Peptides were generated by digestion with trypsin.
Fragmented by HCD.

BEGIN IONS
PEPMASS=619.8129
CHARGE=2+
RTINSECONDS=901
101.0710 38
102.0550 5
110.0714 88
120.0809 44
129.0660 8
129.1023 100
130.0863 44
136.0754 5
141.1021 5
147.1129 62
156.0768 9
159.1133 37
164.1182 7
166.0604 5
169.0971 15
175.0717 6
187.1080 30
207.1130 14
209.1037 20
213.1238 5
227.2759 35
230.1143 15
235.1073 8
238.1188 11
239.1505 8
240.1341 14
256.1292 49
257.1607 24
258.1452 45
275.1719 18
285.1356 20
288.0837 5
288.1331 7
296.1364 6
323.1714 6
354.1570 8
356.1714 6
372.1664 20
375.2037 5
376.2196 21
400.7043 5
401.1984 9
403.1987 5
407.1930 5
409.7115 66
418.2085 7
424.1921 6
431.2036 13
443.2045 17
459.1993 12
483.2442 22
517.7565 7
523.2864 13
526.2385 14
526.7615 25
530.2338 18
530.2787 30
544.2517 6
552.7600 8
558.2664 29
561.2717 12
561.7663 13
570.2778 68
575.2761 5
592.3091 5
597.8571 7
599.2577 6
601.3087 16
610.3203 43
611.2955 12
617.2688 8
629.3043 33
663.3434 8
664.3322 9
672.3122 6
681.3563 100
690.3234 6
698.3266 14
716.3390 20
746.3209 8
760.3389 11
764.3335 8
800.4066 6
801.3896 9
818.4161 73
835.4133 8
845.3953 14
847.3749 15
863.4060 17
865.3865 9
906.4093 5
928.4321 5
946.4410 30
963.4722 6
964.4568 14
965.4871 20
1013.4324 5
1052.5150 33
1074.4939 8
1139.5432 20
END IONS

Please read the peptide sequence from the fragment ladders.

For precursor m/z 619.8129 and charge 2+: neutral mass 1237.611 Da.

Here is the y series, read from the C-terminus and starting from water plus a proton (19.018):
y1 147.1129: +128.0951 = K
y2 275.1719: +128.0590 = Q
y3 376.2196: +101.0477 = T
y4 523.2864: +147.0668 = F
y5 610.3203: +87.0339 = S
y6 681.3563: +71.0360 = A
y7 818.4161: +137.0598 = H
y8 965.4871: +147.0710 = F
y9 1052.5150: +87.0279 = S
y10 1139.5432: +87.0282 = S
Gap between the last y ion and the whole peptide (MH+): 99.08 = V

The b series is read from the N-terminus and starts from a proton (1.007):
b2 187.1080: +186.1007 = tentatively S + V, order unknown
b 558.2664: +371.1584 = residues left unassigned
b 629.3043: +71.0379 = A
b 716.3390: +87.0347 = S
b 863.4060: +147.0670 = F
b 964.4568: +101.0508 = T
End of the b ladder to MH+ - H2O: 256.15 = tentatively K + Q, order unknown

The assignment is VSSFHASFTQK, and calculation gives its mass as 1237.609 Da.

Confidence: confident
Fragment annotation: 101.0710 (immonium Q), 110.0714 (immonium H), 120.0809 (immonium F), 129.1023 (y1-H2O), 130.0863 (y1-NH3), 147.1129 (y1), 159.1133 (a2), 169.0971 (b2-H2O), 175.0717 (internal SS), 187.1080 (b2), 207.1130 (internal SF-CO), 209.1037 (internal HA), 230.1143 (internal TQ), 235.1073 (internal SF), 256.1292 (b3-H2O), 257.1607 (y2-H2O), 258.1452 (y2-NH3), 275.1719 (y2), 285.1356 (internal FH), 296.1364 (internal HAS), 354.1570 (internal SFH-H2O), 356.1714 (internal FHA), 372.1664 (internal SFH), 376.2196 (y3), 400.7043 (y7-H2O 2+), 401.1984 (y7-NH3 2+), 403.1987 (b4-H2O), 407.1930 (internal ASFT), 409.7115 (y7 2+), 443.2045 (internal SFHA), 459.1993 (internal SSFH), 483.2442 (y8 2+), 517.7565 (y9-H2O 2+), 523.2864 (y4), 526.7615 (y9 2+), 558.2664 (b5), 561.2717 (y10-H2O 2+), 561.7663 (y10-NH3 2+), 570.2778 (y10 2+), 592.3091 (y5-H2O), 601.3087 (a6), 610.3203 (y5), 611.2955 (p-NH3 2+), 629.3043 (b6), 663.3434 (y6-H2O), 664.3322 (y6-NH3), 681.3563 (y6), 698.3266 (b7-H2O), 716.3390 (b7), 800.4066 (y7-H2O), 801.3896 (y7-NH3), 818.4161 (y7), 835.4133 (a8), 845.3953 (b8-H2O), 863.4060 (b8), 946.4410 (b9-H2O), 964.4568 (b9), 965.4871 (y8), 1052.5150 (y9), 1074.4939 (b10-H2O), 1139.5432 (y10)